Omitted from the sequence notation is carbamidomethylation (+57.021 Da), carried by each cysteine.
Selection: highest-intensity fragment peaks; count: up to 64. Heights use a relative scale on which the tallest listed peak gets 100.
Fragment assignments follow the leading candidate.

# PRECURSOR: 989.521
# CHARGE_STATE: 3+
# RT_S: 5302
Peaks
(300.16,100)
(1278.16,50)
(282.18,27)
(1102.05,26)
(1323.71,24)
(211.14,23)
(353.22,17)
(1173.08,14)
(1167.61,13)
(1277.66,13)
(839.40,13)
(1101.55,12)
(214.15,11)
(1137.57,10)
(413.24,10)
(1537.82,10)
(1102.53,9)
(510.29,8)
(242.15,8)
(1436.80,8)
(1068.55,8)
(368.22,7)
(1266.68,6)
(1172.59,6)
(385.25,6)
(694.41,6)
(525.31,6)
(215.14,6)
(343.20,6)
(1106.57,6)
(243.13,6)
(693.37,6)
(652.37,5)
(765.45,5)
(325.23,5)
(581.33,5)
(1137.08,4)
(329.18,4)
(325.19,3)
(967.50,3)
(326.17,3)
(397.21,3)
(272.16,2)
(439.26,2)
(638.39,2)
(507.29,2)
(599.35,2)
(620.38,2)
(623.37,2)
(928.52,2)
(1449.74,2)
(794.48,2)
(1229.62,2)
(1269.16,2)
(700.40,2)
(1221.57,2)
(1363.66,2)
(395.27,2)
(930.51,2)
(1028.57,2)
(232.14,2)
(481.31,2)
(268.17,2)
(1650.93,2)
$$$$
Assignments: 693.37 -> y6; 1106.57 -> y10; 1221.57 -> y11; 1101.55 -> y20 2+; 1137.08 -> y21 2+; 1172.59 -> y22 2+; 1277.66 -> y24 2+; 300.16 -> b3; 413.24 -> b4; 510.29 -> b5; 623.37 -> b6; 694.41 -> b7; 765.45 -> b8; 1269.16 -> y24-NH3 2+; 1229.62 -> b24-NH3 2+; 272.16 -> a3; 385.25 -> a4; 282.18 -> int PIA; 353.22 -> int PIAA; 1102.05 -> y20 2+ M+1; 1173.08 -> y22 2+ M+1
Peptide: GLELPIAAPNSQGELVRDANVENSVFAR - highly likely, 90%
PTMs: none; Elemental formula: C128H208N38O43; Explained intensity: 49%; Cleavages seen: 9 of 27; Protein match: DNA-directed RNA polymerase subunit beta' (rpoC, A0AAJ5VCT3); Observed mass: 2965.541 Da; Stretches of unproven order: G1-E3, P9-R17, A19-E22, N23-R28
Apparently also in the isolation window: SIGALTIGVVTKPFSFEGR/2 at m/z 990.05, with 232.14 -> y2; 329.18 -> b4; 839.40 -> y7; 967.50 -> y8; 1068.55 -> y9; 1167.61 -> y10; 1266.68 -> y11; 1323.71 -> y12; 1436.80 -> y13

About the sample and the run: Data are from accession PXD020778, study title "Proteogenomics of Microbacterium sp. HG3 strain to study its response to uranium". The sample was prepared from Microbacterium sp. Sample details: strain: HG3. Proteolytic enzyme: trypsin. MS instrument: Q Exactive HF.